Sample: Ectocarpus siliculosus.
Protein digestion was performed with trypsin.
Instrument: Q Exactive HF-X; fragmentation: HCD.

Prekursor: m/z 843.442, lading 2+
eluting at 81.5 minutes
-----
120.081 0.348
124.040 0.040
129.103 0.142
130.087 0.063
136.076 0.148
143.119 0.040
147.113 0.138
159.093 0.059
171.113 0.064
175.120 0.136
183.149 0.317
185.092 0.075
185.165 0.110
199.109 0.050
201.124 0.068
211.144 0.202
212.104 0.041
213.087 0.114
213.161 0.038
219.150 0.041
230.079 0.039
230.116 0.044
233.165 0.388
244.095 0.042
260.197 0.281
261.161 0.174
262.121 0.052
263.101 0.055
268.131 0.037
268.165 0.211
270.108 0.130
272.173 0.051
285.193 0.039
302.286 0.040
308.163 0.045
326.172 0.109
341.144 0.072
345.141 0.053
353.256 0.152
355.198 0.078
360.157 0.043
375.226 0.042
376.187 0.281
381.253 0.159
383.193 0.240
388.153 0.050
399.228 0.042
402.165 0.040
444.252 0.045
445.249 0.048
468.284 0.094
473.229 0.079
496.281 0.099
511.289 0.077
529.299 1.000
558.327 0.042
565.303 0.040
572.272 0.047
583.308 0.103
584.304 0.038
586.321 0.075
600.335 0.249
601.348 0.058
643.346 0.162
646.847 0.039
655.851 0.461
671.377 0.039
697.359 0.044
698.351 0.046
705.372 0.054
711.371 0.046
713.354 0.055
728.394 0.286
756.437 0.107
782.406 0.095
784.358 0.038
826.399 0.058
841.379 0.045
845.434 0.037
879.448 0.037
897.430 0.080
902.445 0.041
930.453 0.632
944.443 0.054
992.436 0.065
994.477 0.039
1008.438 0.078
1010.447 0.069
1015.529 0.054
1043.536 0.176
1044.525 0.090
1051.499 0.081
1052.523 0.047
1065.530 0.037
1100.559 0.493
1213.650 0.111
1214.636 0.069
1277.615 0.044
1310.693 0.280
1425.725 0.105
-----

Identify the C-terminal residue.
Residue: lysine (K).

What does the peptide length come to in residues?
Residues: 17.

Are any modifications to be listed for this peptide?
None to report.

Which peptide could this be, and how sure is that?
  IFDPLGLSDGAAPGDIK (99%)

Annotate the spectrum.
imm F (120.081), y1-H2O (129.103), y1-NH3 (130.087), int LG-CO (143.119), y1 (147.113), int LG (171.113), int PL-CO (183.149), int DP-CO (185.092), int LS (201.124), int PL (211.144), int DP (213.087), a2 (233.165), int DGA (244.095), y2 (260.197), b2 (261.161), int FD (263.101), int PLG (268.165), int PGD (270.108), int DPL (326.172), int APGD (341.144), int FDP (360.157), y3 (375.226), b3 (376.187), int PLGL (381.253), int DPLG (383.193), int PLGLS (468.284), y5-H2O (511.289), y5 (529.299), a5 (558.327), y6-NH3 (583.308), b5 (586.321), y6 (600.335), b6 (643.346), y14-H2O(2+) (646.847), y14(2+) (655.851), y7 (671.377), y8-NH3 (711.371), y8 (728.394), b7 (756.437), y9-NH3 (826.399), y10 (930.453), y11 (1043.536), y12 (1100.559), y13 (1213.650), y14 (1310.693), y15 (1425.725)

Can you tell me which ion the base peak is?
m/z 529.299 is assigned as y5, that is, the last 5 residues (PGDIK), charge 1+.